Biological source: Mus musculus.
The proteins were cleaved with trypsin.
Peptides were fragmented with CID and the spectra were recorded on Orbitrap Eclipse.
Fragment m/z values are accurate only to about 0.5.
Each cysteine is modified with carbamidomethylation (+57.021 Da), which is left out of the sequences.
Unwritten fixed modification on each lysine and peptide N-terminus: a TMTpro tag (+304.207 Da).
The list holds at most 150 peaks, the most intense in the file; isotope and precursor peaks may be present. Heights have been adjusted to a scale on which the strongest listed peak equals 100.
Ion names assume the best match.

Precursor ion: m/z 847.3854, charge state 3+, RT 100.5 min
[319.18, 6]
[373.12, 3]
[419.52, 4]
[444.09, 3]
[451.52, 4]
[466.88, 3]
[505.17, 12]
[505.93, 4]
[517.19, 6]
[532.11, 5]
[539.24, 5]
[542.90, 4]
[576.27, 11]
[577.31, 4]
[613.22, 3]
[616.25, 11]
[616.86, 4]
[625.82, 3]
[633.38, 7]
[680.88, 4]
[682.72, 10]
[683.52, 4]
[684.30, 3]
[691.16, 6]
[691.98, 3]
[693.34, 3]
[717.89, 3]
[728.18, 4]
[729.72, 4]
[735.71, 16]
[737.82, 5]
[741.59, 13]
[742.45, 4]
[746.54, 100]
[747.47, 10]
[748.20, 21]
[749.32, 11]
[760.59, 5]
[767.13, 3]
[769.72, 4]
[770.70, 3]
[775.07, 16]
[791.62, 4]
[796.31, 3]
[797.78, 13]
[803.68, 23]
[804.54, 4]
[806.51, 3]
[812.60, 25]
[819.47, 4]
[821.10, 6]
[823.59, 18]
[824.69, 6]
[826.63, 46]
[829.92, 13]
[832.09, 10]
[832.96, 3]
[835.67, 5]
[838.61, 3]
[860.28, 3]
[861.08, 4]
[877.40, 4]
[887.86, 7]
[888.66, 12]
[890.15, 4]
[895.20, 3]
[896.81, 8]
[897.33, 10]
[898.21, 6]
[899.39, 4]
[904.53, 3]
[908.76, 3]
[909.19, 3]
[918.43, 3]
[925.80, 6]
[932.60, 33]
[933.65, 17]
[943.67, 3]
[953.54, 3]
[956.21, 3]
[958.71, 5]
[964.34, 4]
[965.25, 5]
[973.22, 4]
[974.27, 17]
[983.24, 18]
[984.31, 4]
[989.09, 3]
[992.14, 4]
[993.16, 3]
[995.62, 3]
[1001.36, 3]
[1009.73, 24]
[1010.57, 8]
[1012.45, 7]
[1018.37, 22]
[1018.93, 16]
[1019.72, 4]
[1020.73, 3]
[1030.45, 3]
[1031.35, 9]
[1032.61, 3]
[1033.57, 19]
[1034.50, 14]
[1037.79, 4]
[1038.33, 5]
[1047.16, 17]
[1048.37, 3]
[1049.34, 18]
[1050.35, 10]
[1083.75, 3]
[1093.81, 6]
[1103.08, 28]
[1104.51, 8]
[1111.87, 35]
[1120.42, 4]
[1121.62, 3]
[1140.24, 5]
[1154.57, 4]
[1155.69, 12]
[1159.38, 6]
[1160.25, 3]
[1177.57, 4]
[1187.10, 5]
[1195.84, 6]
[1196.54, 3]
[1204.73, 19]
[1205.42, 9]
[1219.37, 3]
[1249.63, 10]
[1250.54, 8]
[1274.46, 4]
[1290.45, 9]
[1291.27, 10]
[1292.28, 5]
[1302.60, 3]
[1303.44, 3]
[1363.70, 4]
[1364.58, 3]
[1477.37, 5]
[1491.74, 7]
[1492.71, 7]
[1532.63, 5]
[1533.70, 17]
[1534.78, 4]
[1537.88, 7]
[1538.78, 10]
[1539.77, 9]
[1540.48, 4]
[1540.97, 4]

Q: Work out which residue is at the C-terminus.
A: N (asparagine).

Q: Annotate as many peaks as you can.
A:
mz,ion
319.18,y(3)
505.17,y(5)
576.27,y(6)
577.31,y(6) isotope
633.38,b(3)
691.16,y(7)
691.98,y(7) isotope
746.54,b(10)++ or b(4)
748.20,y(8)
749.32,y(8) isotope
775.07,b(11)++
823.59,b(12)-H2O++
860.28,y(9)-NH3
897.33,b(13)++
932.60,b(5)
933.65,b(5) isotope
974.27,y(10)-H2O or b(15)-H2O++
983.24,b(15)++
1018.37,b(16)++
1031.35,y(11)-H2O
1033.57,b(6)
1034.50,b(6) isotope
1047.16,b(17)++
1049.34,y(11)
1050.35,y(11) isotope
1111.87,b(18)++
1204.73,b(20)++
1249.63,b(8)
1250.54,b(8) isotope
1363.70,b(9)
1364.58,b(9) isotope
1491.74,b(10)
1492.71,b(10) isotope

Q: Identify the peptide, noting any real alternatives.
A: NLTLWTSENQGDEGDAGEGEN
Confidence in the match: 0.99